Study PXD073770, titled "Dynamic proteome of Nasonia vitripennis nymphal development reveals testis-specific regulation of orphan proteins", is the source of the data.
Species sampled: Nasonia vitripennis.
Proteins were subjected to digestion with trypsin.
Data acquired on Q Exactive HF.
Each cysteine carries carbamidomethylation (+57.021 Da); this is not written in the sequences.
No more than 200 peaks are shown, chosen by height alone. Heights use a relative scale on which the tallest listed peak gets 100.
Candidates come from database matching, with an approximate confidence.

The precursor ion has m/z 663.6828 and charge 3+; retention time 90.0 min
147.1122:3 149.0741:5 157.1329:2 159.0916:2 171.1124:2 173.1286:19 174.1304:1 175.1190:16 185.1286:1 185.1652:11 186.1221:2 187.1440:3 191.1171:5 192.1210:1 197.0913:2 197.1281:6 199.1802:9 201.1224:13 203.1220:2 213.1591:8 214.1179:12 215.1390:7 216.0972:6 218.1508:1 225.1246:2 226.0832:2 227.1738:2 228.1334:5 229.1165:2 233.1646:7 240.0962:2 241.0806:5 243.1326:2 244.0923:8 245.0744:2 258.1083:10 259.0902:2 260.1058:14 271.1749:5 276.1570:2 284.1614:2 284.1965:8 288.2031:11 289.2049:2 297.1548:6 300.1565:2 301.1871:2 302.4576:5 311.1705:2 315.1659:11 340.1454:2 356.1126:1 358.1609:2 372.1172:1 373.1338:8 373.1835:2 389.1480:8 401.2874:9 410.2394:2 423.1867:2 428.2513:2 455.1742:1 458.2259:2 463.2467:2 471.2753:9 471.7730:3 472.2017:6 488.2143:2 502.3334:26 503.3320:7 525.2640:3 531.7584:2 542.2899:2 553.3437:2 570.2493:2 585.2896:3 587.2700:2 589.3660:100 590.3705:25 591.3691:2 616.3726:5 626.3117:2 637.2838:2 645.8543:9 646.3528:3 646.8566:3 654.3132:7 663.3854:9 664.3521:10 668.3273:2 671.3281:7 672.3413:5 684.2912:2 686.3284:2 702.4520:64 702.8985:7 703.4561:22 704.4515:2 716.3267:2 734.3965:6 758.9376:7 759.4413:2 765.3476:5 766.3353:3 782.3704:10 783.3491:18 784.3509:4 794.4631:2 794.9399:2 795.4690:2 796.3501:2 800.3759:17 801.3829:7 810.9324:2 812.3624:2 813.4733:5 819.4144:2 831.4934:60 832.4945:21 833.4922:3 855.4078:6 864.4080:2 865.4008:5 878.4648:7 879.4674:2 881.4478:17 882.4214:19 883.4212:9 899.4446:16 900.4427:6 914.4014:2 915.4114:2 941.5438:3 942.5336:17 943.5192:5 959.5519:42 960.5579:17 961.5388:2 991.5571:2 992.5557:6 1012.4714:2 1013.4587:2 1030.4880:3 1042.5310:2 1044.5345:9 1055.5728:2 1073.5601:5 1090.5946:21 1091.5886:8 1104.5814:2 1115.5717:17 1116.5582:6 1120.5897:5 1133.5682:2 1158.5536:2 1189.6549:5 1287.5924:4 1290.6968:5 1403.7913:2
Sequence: VNTLNEEVMQEISTILR
Confidence: 0.99
PTMs: none
Chemical formula: C84H145N23O30S
Theoretical neutral mass: 1988.0248 Da
Intensity explained: 75%
Backbone bonds with an ion: 15 of 16
Protein match: Trifunctional enzyme subunit alpha, mitochondrial (A0A7M7GF85)
Residues: 62-78
Residues whose order the peaks leave open: V1-N2
Matched peaks:
175.1190: y1
288.2031: y2
401.2874: y3
502.3334: y4
589.3660: y5
702.4520: y6
831.4934: y7
959.5519: y8
1090.5946: y9
1189.6549: y10
214.1179: b2
315.1659: b3
428.2513: b4
542.2899: b5
671.3281: b6
800.3759: b7
899.4446: b8
1030.4880: b9
1158.5536: b10
1287.5924: b11
271.1749: y2-17
813.4733: y7-18
941.5438: y8-18
942.5336: y8-17
471.2753: y8-18(2+)
1073.5601: y9-17
197.0913: b2-17
297.1548: b3-18
410.2394: b4-18
525.2640: b5-17
654.3132: b6-17
782.3704: b7-18
783.3491: b7-17
881.4478: b8-18
882.4214: b8-17
1012.4714: b9-18
1013.4587: b9-17
186.1221: a2
173.1286: internal-IS-28
187.1440: internal-TL-28
197.1281: internal-TL-18
199.1802: internal-IL-28
201.1224: internal-IS
215.1390: internal-TL
216.0972: internal-NT
225.1246: internal-EI-18
226.0832: internal-NE-18
227.1738: internal-IL
228.1334: internal-LN
229.1165: internal-EV
240.0962: internal-QE-18
241.0806: internal-EE-18
243.1326: internal-EI
244.0923: internal-NE
258.1083: internal-QE
259.0902: internal-EE
260.1058: internal-MQ
358.1609: internal-EEV
373.1338: internal-NEE
389.1480: internal-MQE
458.2259: internal-TLNE
472.2017: internal-NEEV
488.2143: internal-EVMQ
174.1304: internal-IS-28+i
289.2049: y2+i
471.7730: y8-18(2+)+i
503.3320: y4+i
590.3705: y5+i
591.3691: y5+2i
703.4561: y6+i
784.3509: b7-17+i
801.3829: b7+i
832.4945: y7+i
833.4922: y7+2i
883.4212: b8-17+i
900.4427: b8+i
960.5579: y8+i
1091.5886: y9+i